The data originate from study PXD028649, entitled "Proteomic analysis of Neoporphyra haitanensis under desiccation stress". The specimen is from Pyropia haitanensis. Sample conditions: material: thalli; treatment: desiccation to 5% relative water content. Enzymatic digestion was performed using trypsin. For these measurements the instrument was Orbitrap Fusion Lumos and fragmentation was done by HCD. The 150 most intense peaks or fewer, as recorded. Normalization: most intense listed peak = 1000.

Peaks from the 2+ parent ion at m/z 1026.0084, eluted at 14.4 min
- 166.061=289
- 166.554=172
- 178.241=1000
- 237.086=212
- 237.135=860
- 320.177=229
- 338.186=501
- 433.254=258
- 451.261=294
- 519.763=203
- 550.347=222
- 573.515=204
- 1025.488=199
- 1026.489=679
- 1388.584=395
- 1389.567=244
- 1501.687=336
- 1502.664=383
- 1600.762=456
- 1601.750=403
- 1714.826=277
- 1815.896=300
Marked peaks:
1388.584: y12
1501.687: y13
1600.762: y14
237.135: b2
338.186: b3
451.261: b4
550.347: b5
320.177: b3-H2O
433.254: b4-H2O
Peptide matches:
1. VHTIVISTQHDDEVSNEK, highly likely
Precursor error: +2.7 ppm
Backbone bonds with an ion: 5 of 17
Measured neutral mass: 2050.002 Da
Residues the ladder does not order: V1-H2, S7-K18